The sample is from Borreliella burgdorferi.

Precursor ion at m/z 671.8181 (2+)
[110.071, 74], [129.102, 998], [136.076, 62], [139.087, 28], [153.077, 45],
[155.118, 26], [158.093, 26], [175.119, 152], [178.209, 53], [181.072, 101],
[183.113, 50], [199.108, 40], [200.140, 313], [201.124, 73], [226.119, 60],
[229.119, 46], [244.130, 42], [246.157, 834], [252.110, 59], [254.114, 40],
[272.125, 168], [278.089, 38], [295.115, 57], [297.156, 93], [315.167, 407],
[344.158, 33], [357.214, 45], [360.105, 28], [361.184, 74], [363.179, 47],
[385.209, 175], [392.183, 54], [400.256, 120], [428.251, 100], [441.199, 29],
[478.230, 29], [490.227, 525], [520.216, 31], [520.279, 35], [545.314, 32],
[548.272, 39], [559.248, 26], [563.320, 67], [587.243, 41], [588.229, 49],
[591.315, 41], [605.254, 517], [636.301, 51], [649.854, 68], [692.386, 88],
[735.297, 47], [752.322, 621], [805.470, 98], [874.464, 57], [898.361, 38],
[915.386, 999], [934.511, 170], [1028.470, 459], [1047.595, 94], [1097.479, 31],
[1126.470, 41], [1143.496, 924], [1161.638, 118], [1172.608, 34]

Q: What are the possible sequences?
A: AKDIYFN[+0.9840]EDAR - almost certain

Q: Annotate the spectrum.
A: imm Y 136.076 | y1-NH3 158.093 | y1 175.119 | b2-NH3 183.113 | b2 200.140 | internal-DI-CO 201.124 | internal-DI 229.119 | internal-KD 244.130 | y2 246.157 | b3-H2O 297.156 | b3 315.167 | y3-NH3 344.158 | internal-KDI 357.214 | internal-N[+0.9840]ED 360.105 | y3 361.184 | internal-DIY 392.183 | a4 400.256 | b4 428.251 | y4 490.227 | internal-KDIY 520.279 | a5 563.320 | y5-H2O 587.243 | y5-NH3 588.229 | b5 591.315 | y5 605.254 | y10++ 636.301 | y6-NH3 735.297 | y6 752.322 | y7-NH3 898.361 | y7 915.386 | y8 1028.470 | b9 1097.479 | y9-NH3 1126.470 | y9 1143.496

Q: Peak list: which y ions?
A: y1, y2, y3, y4, y5, y6, y7, y8, y9 and y10.

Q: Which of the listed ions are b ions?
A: b2, b3, b4, b5 and b9.

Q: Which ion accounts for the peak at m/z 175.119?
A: The identity of the m/z 175.119 peak is y1: the last residue (R), charge 1+.